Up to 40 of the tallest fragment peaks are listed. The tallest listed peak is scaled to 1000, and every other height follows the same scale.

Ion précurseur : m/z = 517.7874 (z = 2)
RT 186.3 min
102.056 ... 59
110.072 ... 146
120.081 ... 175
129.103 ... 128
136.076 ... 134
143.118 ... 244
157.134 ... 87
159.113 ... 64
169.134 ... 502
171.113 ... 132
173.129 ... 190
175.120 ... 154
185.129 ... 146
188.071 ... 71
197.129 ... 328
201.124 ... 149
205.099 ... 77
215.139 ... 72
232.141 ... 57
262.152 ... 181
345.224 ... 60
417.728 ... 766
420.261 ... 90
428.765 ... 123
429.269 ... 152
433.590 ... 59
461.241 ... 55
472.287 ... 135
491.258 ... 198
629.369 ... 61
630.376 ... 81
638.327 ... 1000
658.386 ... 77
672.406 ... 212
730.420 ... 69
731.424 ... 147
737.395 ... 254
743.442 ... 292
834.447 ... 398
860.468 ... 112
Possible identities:
* LSPVFTQSR, 0.99
Elemental formula: C46H75N13O14
Theoretical neutral mass: 1033.5556 Da
Bond coverage: 7 of 8
Protein's organism: Homo sapiens
Order not fixed by the main ion series: T6-Q7
Fragment ions: 175.120 [y1], 262.152 [y2], 491.258 [y4], 638.327 [y5], 737.395 [y6], 834.447 [y7], 417.728 [y7 2+], 461.241 [y8 2+], 201.124 [b2], 173.129 [a2], 169.134 [internal PV-CO], 197.129 [internal PV], 120.081 [Imm-F]

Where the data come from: The sample derives from Homo sapiens. Conditions of this sample: extract: multidrug inhibitor bead kinase enrichment; method: 2 m monolithic silica-C18 column, Q Exactive. Digestion enzyme: trypsin. Fragmentation technique: HCD.